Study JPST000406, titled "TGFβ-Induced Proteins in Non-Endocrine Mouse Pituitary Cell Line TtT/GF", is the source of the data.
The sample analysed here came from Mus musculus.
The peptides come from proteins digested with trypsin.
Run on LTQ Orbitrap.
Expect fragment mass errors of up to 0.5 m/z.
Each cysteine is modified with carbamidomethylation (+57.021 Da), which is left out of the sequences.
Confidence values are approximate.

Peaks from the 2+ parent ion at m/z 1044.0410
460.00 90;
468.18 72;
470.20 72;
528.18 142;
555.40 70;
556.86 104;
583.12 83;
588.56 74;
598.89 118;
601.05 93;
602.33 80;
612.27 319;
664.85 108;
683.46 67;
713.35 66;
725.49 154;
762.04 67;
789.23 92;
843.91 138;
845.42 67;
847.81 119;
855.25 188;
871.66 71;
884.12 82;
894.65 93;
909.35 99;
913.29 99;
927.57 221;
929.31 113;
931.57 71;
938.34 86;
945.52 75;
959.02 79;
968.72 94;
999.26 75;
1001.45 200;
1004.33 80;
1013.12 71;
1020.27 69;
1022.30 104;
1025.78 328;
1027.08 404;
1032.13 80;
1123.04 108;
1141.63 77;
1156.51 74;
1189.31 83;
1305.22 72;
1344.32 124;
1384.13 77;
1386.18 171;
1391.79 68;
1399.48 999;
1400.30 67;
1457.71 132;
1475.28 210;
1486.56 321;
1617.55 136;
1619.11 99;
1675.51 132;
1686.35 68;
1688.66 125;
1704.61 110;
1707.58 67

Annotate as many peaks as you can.
468.18 y_4; 612.27 y_6; 602.33 y_11^2; 1399.48 y_13; 1486.56 y_14; 1617.55 y_15; 1704.61 y_16; 909.35 y_17^2; 470.20 b_5; 601.05 b_6; 884.12 b_9; 999.26 b_10; 855.25 y_8-17; 843.91 y_16-18^2; 583.12 b_6-18; 1457.71 b_14-18; 1688.66 b_17-18; 1400.30 y_13 13C

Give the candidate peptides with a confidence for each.
VVALSMSPVDDTFISGSLDK[Label:13C(6)] (99%)